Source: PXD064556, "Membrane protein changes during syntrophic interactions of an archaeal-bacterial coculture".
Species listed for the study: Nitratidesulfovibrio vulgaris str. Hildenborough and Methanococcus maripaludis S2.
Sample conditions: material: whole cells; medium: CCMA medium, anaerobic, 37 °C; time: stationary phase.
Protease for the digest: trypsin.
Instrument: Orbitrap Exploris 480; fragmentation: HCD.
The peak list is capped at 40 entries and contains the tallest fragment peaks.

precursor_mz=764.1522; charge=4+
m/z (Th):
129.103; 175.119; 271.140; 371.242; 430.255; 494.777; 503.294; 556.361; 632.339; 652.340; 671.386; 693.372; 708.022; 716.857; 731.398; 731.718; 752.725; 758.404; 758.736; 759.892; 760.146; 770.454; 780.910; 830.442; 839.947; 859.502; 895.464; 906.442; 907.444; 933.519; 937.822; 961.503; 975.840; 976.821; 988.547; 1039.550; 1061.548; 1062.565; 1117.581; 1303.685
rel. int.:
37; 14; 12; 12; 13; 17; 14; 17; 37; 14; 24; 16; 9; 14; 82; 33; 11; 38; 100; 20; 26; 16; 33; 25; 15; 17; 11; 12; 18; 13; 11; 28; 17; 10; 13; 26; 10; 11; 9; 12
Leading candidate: KDGTVDIFRPDGKTQVSFEYVDGKPVR
Probability correct: 90%
Modified residues: none
Formula: C136H213N37O43
Theoretical neutral mass: 3052.5618 Da
Precursor error: +5.9 ppm
Explained intensity: 20%
Backbone bonds with an ion: 8 of 26
Protein's organism: Nitratidesulfovibrio vulgaris
Measured neutral mass: 3052.580 Da
Peak labels: 760.146 [precursor-NH3^4+i]; 671.386 [y6]; 759.892 [precursor-NH3^4]; 975.840 [y26^3]; 556.361 [y5]; 770.454 [y7]; 175.119 [y1]; 933.519 [y8]; 371.242 [y3]; 1062.565 [y9]
Probable second peptide in the scan: VNGVKDREYLEEKVEQSLR, charge 3, m/z 764.41; its peaks: 271.140 [b3]; 503.294 [y4]; 632.339 [y5]; 859.502 [y7]; 988.547 [y8]; 1061.548 [b9]